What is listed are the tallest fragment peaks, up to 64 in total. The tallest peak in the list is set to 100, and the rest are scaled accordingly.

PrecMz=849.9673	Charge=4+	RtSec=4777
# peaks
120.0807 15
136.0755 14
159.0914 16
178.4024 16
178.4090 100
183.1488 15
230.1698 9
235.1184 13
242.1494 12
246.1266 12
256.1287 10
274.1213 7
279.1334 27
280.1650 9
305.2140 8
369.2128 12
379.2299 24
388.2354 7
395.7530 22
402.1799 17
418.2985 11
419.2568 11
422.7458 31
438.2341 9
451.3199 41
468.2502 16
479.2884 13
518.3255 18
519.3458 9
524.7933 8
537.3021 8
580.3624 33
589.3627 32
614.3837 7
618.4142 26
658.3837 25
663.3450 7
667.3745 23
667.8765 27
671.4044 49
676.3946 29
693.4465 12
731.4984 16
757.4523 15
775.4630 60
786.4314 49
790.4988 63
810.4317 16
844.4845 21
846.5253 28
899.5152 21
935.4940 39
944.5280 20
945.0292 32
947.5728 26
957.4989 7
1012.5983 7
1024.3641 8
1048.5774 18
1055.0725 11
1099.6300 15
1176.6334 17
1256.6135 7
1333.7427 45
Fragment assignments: 451.3199 (y_1 +K(tmtpro)), 614.3837 (y_2 +Y), 671.4044 (y_3 +G), 786.4314 (y_4 +N(deam)), 899.5152 (y_5 +I), 1012.5983 (y_6 +I), 1099.6300 (y_7 +S), 1333.7427 (y_9 +PH), 667.3745 (y_9^2), 944.5280 (y_15^2), 419.2568 (b_1 +(tmtpro)-N), 518.3255 (b_2 +V), 589.3627 (b_3 +A), 676.3946 (b_4 +S), 775.4630 (b_5 +V), 935.4940 (b_6 +C(cam)), 1048.5774 (b_7 +L), 1176.6334 (b_8 +Q), 658.3837 (b_4-H2O), 757.4523 (b_5-H2O), 235.1184 (PH internal), 242.1494 (LQ internal), 246.1266 (C(cam)L-CO internal), 274.1213 (C(cam)L internal), 369.2128 (PTVA internal), 402.1799 (C(cam)LQ internal), 663.3450 (PHSIIN(deam) internal), 136.0755 (immonium Y), 305.2140 (intact tag), 667.8765 (y_9^2 M+1), 945.0292 (y_15^2 M+1)
Suggested sequence: (tmtpro)-NVASVC(cam)LQIGYPTVASVPHSIIN(deam)GYK(tmtpro), 0.99
Backbone bonds with an ion: 17 of 25
From protein: Large ribosomal subunit protein uL10 (RPLP0, P05388)
Species: Homo sapiens
Neutral mass: 3395.840 Da
Order not shown by the fragments: I9-Y11, P12-V17, P18-H19

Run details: The sample comes from Homo sapiens. Proteins were digested with trypsin. Fragmentation by HCD; spectra measured on Orbitrap Fusion Lumos.